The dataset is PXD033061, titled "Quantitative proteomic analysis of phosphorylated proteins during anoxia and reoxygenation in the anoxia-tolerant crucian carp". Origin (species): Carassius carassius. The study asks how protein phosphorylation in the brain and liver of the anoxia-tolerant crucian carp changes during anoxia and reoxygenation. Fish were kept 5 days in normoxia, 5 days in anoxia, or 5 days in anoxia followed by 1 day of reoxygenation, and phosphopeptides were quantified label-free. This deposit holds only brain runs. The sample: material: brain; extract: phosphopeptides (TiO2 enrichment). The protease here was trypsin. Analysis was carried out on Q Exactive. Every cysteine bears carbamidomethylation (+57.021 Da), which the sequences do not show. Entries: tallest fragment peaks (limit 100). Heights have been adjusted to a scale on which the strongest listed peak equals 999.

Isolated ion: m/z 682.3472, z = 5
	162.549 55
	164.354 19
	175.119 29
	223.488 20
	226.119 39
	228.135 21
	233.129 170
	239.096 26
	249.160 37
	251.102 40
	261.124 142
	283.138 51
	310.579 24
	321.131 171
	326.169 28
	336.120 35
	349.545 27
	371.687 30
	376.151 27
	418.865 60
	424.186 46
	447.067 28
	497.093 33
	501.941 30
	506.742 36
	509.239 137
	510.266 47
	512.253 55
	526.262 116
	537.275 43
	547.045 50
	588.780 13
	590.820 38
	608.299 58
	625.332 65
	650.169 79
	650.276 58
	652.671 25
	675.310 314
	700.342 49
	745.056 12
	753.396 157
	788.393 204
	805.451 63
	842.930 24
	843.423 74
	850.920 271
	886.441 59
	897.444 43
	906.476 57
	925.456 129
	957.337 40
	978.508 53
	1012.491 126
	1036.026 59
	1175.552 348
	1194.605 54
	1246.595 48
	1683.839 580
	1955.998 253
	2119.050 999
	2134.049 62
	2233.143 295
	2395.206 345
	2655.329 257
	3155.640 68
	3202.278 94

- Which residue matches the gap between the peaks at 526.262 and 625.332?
  Subtraction gives 99.070, which matches the residue mass of valine (V) (99.068).

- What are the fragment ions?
  2119.050 [y18]; 1683.839 [y14]; 1175.552 [y9]; 2395.206 [y20]; 675.310 [y5]; 2233.143 [b20]; 2655.329 [y22]; 1955.998 [y17]; 788.393 [y6]; 233.129 [internal PY-CO]; 753.396 [b7]; 261.124 [internal PY]; 509.239 [b5-NH3]; 925.456 [y7]; 1012.491 [y8]; 526.262 [b5]; 625.332 [b6]; 608.299 [b6-NH3]; 906.476 [y15++]; 512.253 [y4]; 978.508 [y17++]; 283.138 [internal PAN]; 1246.595 [y10]; 510.266 [internal PANVQ]; 424.186 [internal PYY]; 251.102 [internal YS]; 226.119 [b2-H2O]; 506.742 [y8++]; 175.119 [y1]; 652.671 [y17+++]; 228.135 [internal VQ]; 588.780 [b10++]; 745.056 [b20+++]

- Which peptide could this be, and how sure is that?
  1) DKPANVQPYYLYGSKPLNIAYSHIYSSYR: very high